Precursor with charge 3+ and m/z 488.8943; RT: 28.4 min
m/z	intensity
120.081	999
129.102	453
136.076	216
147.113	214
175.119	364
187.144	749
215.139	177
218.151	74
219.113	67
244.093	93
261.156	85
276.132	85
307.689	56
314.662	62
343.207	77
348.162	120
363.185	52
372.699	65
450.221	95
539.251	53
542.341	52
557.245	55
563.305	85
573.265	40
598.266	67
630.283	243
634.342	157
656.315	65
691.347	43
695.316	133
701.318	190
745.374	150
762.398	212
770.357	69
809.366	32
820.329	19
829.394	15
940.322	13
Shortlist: {"FANHSVNPNCYAK": 0.99}
PTMs: none; Calculated mass: 1463.6616 Da; Precursor error: -0.3 ppm; Cleavages seen: 7 of 12; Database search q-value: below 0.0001
Ions assigned:
imm F: 120.081
y1-18: 129.102
imm Y: 136.076
y1: 147.113
y2: 218.151
b2: 219.113
y6(2+): 348.162
b5: 557.245
y5: 598.266
b6: 656.315
y6: 695.316
b7: 770.357
y7: 809.366
Probably co-isolated: TLQALSSEK/2 at m/z 488.77, with b2 215.139, y3 363.185, y4 450.221, y5 563.305, y6 634.342, y7 762.398

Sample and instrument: The sample was prepared from Mus musculus. Sample details: material: nuclear extract; extract: GFP-trap immunoprecipitate. The digesting enzyme was trypsin. The spectra come from Q Exactive HF-X, and fragmentation was by HCD.